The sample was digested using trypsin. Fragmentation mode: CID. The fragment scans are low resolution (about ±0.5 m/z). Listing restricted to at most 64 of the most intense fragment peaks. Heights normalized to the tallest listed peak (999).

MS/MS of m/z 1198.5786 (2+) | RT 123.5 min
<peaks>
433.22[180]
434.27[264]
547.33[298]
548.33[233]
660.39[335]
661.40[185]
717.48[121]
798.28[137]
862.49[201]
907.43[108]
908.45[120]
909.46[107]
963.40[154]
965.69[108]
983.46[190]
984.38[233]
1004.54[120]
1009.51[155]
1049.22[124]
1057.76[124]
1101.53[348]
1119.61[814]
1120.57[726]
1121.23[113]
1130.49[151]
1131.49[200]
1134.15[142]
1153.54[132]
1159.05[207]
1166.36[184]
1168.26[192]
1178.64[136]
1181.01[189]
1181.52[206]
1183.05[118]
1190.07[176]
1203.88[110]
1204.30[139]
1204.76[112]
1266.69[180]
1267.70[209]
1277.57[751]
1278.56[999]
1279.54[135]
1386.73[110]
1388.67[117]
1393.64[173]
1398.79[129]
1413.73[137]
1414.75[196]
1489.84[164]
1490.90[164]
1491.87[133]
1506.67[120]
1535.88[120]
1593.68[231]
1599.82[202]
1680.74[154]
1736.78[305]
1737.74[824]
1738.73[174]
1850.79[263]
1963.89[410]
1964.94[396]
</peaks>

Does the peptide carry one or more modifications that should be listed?
Yes, modified as follows: a TMTpro tag on the N-terminus.

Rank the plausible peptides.
- (tmtpro)-ELIGSSLDFFGQSYDEER, 0.99

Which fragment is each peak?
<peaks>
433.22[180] [y3]
434.27[264] [b1]
547.33[298] [b2]
548.33[233] [?]
660.39[335] [b3]
661.40[185] [b3 isotope]
717.48[121] [b4]
798.28[137] [y6]
862.49[201] [?]
907.43[108] [?]
908.45[120] [y7-H2O]
909.46[107] [?]
963.40[154] [?]
965.69[108] [?]
983.46[190] [y8]
984.38[233] [?]
1004.54[120] [b7]
1009.51[155] [?]
1049.22[124] [?]
1057.76[124] [?]
1101.53[348] [b8-H2O]
1119.61[814] [b8]
1120.57[726] [b8 isotope]
1121.23[113] [?]
1130.49[151] [y9]
1131.49[200] [?]
1134.15[142] [?]
1153.54[132] [?]
1159.05[207] [?]
1166.36[184] [?]
1168.26[192] [?]
1178.64[136] [?]
1181.01[189] [?]
1181.52[206] [?]
1183.05[118] [?]
1190.07[176] [?]
1203.88[110] [?]
1204.30[139] [?]
1204.76[112] [?]
1266.69[180] [b9]
1267.70[209] [?]
1277.57[751] [y10]
1278.56[999] [?]
1279.54[135] [?]
1386.73[110] [?]
1388.67[117] [?]
1393.64[173] [?]
1398.79[129] [?]
1413.73[137] [b10]
1414.75[196] [?]
1489.84[164] [?]
1490.90[164] [?]
1491.87[133] [?]
1506.67[120] [?]
1535.88[120] [?]
1593.68[231] [?]
1599.82[202] [?]
1680.74[154] [?]
1736.78[305] [y15]
1737.74[824] [?]
1738.73[174] [?]
1850.79[263] [?]
1963.89[410] [b15]
1964.94[396] [b15 isotope]
</peaks>